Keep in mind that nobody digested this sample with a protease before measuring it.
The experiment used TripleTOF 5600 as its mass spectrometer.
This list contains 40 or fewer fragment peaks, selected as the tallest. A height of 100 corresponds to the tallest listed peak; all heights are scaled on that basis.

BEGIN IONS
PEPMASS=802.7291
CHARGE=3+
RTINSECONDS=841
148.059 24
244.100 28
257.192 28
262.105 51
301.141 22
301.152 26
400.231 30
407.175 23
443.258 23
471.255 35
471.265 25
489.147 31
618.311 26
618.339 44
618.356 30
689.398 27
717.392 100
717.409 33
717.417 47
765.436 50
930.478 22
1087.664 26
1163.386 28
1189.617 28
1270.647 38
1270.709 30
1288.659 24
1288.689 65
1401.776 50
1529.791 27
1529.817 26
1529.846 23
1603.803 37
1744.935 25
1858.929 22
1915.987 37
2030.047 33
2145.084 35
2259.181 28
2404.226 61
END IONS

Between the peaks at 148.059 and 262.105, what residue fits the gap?
Gap: 114.046 | Match: asparagine (N) | Residue mass: 114.043

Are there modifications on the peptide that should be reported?
No, there is none to report.

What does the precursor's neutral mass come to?
Neutral mass: 2405.165 Da; formula: (m/z − 1.00728) × 3.

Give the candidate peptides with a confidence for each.
KGDVAFVKDQTVIQNTDGNNNE (high, 99%)

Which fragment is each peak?
148.06 (y1); 244.10 (y2-H2O); 262.11 (y2); 301.15 (b3); 400.23 (b4); 443.26 (a5); 471.26 (b5); 618.31 (b6); 689.40 (a7); 717.39 (b7); 765.44 (b14++); 930.48 (b17++); 1189.62 (b11); 1270.71 (b12-H2O); 1288.69 (b12); 1401.78 (b13); 1529.85 (b14); 1744.94 (b16); 2145.08 (b20); 2259.18 (b21)

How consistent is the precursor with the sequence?
theoretical_mz=802.7226; error=+8.1 ppm.

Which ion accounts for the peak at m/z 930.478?
Identity of m/z 930.478: b17++ - the first 17 residues (KGDVAFVKDQTVIQNTD), charge 2+.

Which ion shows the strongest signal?
m/z 717.392 = b7; the first 7 residues (KGDVAFV), charge 1+.